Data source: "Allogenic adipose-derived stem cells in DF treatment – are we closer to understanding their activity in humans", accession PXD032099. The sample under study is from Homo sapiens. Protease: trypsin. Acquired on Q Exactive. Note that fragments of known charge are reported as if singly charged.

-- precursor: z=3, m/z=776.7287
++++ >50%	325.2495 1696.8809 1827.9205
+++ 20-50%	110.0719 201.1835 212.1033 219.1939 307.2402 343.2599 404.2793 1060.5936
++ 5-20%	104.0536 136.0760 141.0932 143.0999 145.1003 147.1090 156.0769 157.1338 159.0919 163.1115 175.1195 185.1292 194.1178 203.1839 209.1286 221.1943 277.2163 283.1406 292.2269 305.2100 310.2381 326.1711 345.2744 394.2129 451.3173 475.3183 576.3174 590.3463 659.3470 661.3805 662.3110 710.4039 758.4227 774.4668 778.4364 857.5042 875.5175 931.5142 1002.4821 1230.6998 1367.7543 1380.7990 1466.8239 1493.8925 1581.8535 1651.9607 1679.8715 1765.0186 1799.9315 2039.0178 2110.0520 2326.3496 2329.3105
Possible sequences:
1. [iTRAQ8plex]-VADALTNAVAHVDDMPNALS, probability 0.99
Modified residues: an iTRAQ 8-plex tag on the N-terminus
Chemical formula: C92[13C]7H162N27[15N]O34S
Share of listed intensity explained: 49%
Bond coverage: 15 of 19
Residues the ladder does not order: N7-A8, V9-A10, P16-N17, L19-S20
Assigned peaks:
404.2793,b1
475.3183,b2
590.3463,b3
661.3805,b4
774.4668,b5
875.5175,b6
1060.5936,b8
1230.6998,b10
1367.7543,b11
1466.8239,b12
1581.8535,b13
1696.8809,b14
1827.9205,b15
2039.0178,b17
2110.0520,b18
857.5042,b6-H2O
1799.9315,a15
157.1338,internal AL-CO
185.1292,internal AL
212.1033,internal PN
283.1406,internal PNA
104.0536,imm. M
110.0719,imm. H
305.2100,tag ion